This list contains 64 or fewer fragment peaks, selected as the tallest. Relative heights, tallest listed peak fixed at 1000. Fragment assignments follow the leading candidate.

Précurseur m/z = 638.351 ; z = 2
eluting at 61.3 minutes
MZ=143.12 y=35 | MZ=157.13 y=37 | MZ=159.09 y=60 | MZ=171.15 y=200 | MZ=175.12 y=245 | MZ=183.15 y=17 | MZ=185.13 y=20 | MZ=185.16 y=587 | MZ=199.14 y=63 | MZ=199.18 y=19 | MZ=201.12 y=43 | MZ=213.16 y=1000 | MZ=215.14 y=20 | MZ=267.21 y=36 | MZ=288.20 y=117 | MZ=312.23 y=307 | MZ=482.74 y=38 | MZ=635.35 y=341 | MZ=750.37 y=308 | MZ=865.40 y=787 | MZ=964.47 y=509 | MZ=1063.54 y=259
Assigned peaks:
ion	m/z
y1	175.12
y2	288.20
y5	635.35
y6	750.37
y7	865.40
y8	964.47
y8++	482.74
y9	1063.54
b2	213.16
b3	312.23
a2	185.16
int VV-CO	171.15
int VV	199.14
Peptide candidates:
- VLVVN[+0.9840]DAFELR (very strong, 99%)
Formula: C58H94N14O18
Calculated monoisotopic mass: 1274.6871 Da
Matched intensity: 94%
Backbone bonds with an ion: 7 of 10
Order not fixed by the main ion series: V1-L2, A7-E9

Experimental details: Protease for the digest: trypsin. Instrument: Q Exactive HF.